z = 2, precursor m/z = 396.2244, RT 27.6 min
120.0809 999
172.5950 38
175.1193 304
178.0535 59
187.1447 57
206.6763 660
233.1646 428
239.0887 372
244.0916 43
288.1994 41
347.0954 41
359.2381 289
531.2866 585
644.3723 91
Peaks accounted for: 175.1193 -> y1 +R, 288.1994 -> y2 +L, 359.2381 -> y3 +A, 531.2866 -> y5 +GD, 644.3723 -> y6 +I, 233.1646 -> a2, 244.0916 -> internal-GDA, 120.0809 -> Imm-F
Assignment: FIGDALR (confidence 0.99)
Monoisotopic mass: 790.4337 Da
Mass error: +0.6 ppm
Backbone bonds with an ion: 5 of 6
Source protein: Glutamyl-tRNA(Gln) amidotransferase subunit E (gatE, Q8U0W9)
Species: Pyrococcus furiosus
Neutral mass: 790.434 Da

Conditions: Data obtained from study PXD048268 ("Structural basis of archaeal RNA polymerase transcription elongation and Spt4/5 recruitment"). Sample from Pyrococcus furiosus. The sample: material: His-tag affinity eluate from cell lysate; genotype: His-tagged rpoD (RNA polymerase subunit D); treatment: pulldown bait: His-tagged RNA polymerase; time: 12 hours growth; medium: half-strength SME with yeast extract, peptone, pyruvate; setting: 95 °C, anaerobic. Digest: trypsin. Spectra from Q Exactive HF.